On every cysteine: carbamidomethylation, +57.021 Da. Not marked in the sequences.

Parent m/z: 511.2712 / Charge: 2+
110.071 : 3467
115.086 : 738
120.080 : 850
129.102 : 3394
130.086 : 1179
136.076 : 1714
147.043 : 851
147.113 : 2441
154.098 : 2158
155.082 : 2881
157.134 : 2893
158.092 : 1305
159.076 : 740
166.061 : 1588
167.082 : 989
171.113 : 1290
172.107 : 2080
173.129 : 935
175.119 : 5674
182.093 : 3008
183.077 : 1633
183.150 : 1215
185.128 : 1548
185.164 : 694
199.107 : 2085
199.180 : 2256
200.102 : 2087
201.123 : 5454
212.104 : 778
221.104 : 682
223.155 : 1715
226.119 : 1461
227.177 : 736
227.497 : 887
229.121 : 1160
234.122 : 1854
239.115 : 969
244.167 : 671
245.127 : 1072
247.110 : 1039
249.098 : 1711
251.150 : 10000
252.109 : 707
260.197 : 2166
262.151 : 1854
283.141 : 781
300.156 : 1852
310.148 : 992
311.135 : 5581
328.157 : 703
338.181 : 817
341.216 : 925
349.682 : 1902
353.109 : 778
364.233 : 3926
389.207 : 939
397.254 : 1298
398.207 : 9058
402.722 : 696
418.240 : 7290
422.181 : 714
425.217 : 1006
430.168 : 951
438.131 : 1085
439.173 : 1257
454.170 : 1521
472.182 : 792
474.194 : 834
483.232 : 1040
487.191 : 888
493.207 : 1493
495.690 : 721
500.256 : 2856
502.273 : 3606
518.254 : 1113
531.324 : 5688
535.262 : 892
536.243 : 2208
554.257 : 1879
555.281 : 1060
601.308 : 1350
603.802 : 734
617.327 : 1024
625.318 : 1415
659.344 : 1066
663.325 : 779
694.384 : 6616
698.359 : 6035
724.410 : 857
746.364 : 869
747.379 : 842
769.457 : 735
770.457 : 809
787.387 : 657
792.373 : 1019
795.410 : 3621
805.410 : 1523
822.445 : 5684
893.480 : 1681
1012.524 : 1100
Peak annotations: 418.240 y4, 694.384 y6, 531.324 y5, 822.445 y7, 175.119 y1, 311.135 b3-NH3, 502.273 precursor-H2O^2+, 182.093 b2-H2O, 200.102 b2, 172.107 a2, 262.151 y2, 136.076 imm. Y, 893.480 y8, 183.077 b2-NH3, 805.410 y7-NH3, 158.092 y1-NH3, 245.127 y2-NH3, 310.148 b3-H2O, 474.194 b4-NH3, 328.157 b3, 402.722 y7-H2O^2+
Possible peptides:
#1 QAQYLGVSR, near certain, 99%
PTMs: none | Formula: C44H72N14O14 | Theoretical neutral mass: 1020.5352 Da | Cleavages seen: 7 of 8 | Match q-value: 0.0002 | From protein: Adenosylhomocysteinase (AHCY, Q3MHL4) | Taxon: Bos taurus

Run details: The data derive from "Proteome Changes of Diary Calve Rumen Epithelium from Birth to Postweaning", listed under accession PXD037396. Organism of origin: Bos taurus. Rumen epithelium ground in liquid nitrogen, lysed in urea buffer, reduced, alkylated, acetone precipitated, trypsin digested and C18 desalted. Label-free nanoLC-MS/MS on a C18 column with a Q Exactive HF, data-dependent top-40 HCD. The sample: strain: Holstein; material: rumen epithelium. Enzyme used for proteolysis: trypsin. How were the spectra acquired? On Q Exactive HF, using HCD.